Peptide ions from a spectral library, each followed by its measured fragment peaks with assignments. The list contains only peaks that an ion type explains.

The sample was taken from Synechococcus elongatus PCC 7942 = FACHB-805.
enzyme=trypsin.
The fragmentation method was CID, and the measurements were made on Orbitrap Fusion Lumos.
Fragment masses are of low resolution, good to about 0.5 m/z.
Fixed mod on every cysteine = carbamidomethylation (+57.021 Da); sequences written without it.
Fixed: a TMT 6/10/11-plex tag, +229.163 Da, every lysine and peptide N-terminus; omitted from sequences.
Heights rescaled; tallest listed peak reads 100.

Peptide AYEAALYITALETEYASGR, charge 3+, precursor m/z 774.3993
319.21 25 y3
390.20 16 y4
553.30 32 y5
554.37 10 y5 13C
613.33 10 b9(2+)
640.06 100 b10-18(2+)
682.39 17 y6
705.66 58 b11(2+)
765.35 17 y7-18
783.45 20 y7
848.54 16 b6
875.98 52 b14-18(2+)
894.41 13 y8-18
895.28 9 y8-18 13C
912.38 27 y8
913.56 11 y8 13C
966.44 31 b15(2+)
1001.93 59 b16(2+)
1025.47 19 y9
1045.82 56 b17(2+)
1124.66 13 b8
1125.76 9 b8 13C
Match probability: 0.99